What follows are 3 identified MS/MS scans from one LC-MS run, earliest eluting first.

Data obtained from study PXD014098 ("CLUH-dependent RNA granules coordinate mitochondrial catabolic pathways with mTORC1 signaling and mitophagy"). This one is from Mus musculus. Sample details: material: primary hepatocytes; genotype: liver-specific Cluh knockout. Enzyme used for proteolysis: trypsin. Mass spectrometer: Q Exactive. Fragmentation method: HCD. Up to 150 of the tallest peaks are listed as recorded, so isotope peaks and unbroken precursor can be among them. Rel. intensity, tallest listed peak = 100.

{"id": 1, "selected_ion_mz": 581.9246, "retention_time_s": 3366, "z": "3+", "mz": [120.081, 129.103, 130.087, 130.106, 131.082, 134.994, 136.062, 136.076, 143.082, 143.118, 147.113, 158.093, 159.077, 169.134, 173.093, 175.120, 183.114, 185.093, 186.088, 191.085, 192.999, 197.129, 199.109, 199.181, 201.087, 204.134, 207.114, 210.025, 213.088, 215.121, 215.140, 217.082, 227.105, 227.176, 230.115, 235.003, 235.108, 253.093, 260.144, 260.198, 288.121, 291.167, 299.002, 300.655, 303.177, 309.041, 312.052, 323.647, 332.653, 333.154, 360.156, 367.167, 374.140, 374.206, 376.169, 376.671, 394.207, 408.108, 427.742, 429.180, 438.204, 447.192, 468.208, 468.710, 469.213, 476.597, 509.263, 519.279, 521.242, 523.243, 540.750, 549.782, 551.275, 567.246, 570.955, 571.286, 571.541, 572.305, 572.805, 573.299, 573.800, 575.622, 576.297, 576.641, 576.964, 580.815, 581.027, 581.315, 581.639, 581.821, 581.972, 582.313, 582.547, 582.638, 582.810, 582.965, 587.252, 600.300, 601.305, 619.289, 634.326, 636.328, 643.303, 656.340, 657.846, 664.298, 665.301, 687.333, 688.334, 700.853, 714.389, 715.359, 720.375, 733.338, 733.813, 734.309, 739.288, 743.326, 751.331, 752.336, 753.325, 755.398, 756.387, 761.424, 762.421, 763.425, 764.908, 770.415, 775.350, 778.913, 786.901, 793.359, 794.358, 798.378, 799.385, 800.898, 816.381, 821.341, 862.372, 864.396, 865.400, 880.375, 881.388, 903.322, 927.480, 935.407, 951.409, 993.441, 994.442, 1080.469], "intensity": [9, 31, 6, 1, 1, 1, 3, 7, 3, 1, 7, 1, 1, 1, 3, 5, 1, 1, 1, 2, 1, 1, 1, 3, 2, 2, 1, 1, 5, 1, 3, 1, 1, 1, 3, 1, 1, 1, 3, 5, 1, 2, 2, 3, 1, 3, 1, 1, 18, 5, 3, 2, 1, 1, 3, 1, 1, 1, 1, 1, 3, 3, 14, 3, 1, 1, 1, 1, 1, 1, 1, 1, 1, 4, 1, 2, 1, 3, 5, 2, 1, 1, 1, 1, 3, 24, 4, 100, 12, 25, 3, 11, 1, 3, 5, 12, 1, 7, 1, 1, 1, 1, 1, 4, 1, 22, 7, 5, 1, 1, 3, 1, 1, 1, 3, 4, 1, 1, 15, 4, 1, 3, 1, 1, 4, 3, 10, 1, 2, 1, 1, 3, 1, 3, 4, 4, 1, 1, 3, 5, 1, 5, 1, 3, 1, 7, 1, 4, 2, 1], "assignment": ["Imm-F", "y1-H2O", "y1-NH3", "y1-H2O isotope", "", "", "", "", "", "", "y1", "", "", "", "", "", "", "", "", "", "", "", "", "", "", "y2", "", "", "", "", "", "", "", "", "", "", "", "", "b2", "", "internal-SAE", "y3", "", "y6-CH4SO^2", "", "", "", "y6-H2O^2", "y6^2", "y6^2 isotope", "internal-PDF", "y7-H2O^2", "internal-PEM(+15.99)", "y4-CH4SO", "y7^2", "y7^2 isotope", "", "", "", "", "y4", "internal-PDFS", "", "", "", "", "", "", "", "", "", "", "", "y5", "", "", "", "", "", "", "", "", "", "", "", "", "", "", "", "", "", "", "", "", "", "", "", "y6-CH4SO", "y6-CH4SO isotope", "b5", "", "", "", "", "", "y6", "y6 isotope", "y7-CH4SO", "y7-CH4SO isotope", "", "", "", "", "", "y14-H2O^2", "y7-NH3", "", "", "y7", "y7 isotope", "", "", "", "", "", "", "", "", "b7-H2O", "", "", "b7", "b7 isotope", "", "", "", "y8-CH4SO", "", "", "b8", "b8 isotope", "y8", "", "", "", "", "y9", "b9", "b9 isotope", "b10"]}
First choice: MKPDFSSAESPEM(+15.99)SGK (0.99)
Modifications: oxidation on M13
Error: +1.6 ppm
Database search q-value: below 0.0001
Residues the ladder does not order: M1-K2, P3-F5

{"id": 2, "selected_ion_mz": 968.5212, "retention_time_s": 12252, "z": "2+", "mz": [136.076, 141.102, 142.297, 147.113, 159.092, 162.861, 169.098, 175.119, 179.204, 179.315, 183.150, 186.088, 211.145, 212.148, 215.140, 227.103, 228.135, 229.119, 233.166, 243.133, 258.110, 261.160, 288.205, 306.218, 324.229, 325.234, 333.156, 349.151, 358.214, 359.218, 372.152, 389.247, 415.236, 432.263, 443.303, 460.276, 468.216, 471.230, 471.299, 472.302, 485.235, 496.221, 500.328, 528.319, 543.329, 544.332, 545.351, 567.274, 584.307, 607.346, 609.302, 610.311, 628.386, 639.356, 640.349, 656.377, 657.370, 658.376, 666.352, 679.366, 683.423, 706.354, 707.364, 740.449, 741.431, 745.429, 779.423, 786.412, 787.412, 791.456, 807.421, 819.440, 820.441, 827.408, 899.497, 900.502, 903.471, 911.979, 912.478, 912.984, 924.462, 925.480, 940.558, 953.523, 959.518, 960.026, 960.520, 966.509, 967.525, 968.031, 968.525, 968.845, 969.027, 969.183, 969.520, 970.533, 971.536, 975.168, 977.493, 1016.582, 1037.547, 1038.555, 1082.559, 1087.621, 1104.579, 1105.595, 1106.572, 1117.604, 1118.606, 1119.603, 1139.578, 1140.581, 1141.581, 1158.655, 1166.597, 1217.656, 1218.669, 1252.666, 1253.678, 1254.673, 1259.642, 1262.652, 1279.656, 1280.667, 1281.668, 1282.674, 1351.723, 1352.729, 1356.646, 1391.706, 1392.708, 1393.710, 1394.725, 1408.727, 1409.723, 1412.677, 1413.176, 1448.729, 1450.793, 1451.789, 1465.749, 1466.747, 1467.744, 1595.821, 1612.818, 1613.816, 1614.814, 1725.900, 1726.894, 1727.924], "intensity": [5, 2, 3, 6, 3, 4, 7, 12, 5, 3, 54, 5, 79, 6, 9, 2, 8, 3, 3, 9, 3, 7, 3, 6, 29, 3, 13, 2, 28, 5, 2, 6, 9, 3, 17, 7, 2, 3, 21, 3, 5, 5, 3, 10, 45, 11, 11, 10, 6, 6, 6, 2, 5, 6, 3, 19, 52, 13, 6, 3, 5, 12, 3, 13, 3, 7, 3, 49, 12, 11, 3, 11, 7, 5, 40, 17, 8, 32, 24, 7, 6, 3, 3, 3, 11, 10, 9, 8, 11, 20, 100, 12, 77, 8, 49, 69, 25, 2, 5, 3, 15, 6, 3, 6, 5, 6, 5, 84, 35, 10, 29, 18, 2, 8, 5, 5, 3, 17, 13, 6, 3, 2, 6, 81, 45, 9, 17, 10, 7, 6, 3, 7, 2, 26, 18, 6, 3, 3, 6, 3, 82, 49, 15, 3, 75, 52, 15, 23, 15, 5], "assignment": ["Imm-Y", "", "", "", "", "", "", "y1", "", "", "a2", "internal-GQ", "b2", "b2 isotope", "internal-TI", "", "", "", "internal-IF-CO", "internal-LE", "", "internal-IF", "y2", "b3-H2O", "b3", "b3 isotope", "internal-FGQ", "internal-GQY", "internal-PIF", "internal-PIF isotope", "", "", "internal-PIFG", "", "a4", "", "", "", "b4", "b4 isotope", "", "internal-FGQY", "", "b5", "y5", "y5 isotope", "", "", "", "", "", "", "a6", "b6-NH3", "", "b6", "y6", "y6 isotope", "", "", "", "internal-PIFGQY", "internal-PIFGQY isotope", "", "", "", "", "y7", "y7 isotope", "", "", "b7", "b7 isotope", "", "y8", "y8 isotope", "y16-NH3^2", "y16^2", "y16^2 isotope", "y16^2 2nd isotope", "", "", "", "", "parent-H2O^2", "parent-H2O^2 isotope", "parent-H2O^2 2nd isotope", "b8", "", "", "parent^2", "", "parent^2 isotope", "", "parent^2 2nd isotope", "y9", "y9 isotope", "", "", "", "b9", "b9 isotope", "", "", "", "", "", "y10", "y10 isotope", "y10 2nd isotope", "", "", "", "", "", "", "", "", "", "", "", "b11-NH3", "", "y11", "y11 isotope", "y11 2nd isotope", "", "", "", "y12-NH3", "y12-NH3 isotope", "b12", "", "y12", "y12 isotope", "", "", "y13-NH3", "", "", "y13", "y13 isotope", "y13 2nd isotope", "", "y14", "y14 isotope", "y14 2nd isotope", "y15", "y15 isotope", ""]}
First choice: LPIFGQYFALENPGTIR (0.99)
Modifications: none
Error: +1.2 ppm
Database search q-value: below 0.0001
Residues the ladder does not order: P13-T15

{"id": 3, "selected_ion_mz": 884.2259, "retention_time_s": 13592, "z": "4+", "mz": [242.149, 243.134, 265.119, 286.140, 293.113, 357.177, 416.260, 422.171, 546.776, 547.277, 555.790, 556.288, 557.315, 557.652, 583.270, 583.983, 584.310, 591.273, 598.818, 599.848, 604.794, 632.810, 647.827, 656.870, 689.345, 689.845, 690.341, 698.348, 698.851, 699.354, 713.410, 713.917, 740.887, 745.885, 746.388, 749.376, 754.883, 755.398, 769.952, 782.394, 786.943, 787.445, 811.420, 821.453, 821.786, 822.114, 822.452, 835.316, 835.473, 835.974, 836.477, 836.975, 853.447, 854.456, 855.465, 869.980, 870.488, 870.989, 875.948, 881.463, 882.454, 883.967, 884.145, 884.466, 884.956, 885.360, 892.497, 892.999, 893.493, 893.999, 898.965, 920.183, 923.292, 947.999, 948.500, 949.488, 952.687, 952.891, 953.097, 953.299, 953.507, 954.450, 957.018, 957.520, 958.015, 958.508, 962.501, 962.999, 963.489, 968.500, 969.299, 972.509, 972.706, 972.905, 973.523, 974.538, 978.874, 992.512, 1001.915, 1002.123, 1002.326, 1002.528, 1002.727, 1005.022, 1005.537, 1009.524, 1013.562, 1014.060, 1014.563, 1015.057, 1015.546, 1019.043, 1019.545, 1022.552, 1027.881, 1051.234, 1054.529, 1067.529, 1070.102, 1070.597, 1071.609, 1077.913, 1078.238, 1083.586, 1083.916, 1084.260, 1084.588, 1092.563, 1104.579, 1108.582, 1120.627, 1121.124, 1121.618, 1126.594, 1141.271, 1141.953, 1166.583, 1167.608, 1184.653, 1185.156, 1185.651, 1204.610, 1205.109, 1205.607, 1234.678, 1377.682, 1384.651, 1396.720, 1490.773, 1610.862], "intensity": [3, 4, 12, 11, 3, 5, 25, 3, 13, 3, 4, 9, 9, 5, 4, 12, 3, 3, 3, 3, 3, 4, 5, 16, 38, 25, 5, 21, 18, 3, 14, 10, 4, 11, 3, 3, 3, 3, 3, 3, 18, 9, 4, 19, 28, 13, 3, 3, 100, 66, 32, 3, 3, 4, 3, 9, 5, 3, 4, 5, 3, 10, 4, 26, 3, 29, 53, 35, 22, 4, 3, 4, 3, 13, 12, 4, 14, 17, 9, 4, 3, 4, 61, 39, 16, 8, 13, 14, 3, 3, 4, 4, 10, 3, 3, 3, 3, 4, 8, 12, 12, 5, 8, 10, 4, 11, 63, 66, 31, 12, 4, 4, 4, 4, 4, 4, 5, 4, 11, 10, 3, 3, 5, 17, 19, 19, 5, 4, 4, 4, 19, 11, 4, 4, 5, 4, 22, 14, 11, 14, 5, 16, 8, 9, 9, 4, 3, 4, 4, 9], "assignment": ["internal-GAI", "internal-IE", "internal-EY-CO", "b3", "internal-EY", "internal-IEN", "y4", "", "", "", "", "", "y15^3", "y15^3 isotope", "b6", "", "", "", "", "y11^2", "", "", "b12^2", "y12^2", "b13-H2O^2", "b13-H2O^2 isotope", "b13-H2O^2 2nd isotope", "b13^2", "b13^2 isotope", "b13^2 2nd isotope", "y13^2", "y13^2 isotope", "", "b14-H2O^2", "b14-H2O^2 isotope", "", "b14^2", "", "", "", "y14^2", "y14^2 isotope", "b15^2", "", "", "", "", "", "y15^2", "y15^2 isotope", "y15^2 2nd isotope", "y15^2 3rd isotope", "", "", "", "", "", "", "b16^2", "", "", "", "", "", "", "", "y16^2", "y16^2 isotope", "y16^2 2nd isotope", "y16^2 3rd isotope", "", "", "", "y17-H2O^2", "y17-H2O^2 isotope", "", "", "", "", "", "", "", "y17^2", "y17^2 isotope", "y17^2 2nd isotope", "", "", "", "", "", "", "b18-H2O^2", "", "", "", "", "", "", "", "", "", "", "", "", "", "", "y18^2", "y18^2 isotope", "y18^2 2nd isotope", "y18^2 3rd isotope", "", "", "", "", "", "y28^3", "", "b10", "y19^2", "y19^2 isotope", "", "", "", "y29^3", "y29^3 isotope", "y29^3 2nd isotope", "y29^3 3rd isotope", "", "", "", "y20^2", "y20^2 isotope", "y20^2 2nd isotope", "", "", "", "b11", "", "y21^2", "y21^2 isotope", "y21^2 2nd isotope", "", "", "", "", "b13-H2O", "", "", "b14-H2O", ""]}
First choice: LGDPAEYAHLVQTIIENPFLNGEVIRLDGAIR (0.99)
Modifications: none
Error: +1.9 ppm
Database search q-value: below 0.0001
Residues the ladder does not order: L1-D3, A5-E6, Y7-L10, G22-D28, G29-R32